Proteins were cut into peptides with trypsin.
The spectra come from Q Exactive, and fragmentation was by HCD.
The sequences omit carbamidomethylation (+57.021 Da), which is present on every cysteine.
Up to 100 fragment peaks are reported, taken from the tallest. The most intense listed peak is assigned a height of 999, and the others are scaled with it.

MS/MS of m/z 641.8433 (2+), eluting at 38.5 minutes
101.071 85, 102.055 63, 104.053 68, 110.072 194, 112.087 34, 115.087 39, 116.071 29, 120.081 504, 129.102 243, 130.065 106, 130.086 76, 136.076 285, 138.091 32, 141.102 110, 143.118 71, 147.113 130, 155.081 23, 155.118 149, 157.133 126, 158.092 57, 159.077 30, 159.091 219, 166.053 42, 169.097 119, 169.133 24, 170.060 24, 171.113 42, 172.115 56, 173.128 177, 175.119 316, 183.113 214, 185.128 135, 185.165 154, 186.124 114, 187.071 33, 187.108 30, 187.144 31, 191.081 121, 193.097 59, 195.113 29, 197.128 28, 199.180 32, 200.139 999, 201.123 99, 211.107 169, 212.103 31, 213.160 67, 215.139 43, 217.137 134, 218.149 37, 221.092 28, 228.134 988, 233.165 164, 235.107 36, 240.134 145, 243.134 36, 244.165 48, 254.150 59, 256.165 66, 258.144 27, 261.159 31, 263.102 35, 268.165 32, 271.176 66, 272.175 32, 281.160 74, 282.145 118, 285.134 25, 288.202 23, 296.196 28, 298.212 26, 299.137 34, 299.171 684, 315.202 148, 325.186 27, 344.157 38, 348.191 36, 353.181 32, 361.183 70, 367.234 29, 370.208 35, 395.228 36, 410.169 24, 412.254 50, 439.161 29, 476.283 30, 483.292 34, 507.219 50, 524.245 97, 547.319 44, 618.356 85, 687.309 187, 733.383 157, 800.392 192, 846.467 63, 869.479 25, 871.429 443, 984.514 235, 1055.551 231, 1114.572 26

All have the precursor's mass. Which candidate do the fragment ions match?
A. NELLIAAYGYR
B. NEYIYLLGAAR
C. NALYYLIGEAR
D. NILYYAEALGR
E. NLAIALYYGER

E, NLAIALYYGER.

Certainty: 0.99
Labelled peaks: 102.055: imm(E) | 112.087: imm(R-NH3) | 136.076: imm(Y) | 157.133: int(LA-CO) | 158.092: y1-NH3 | 159.077: int(GE-CO) | 175.119: y1 | 185.128: int(LA) | 187.071: int(GE) | 193.097: int(YG-CO) | 200.139: a2 | 211.107: b2-NH3 | 221.092: int(YG) | 228.134: b2 | 256.165: int(AIA) | 271.176: a3 | 281.160: b3-H2O | 282.145: b3-NH3 | 298.212: int(LAI) | 299.171: b3 | 344.157: y5^2+ | 348.191: int(ALY) | 361.183: y3 | 395.228: b4-NH3 | 412.254: b4 | 483.292: b5 | 507.219: y4-NH3 | 524.245: y4 | 687.309: y5 | 800.392: y6 | 871.429: y7 | 984.514: y8 | 1055.551: y9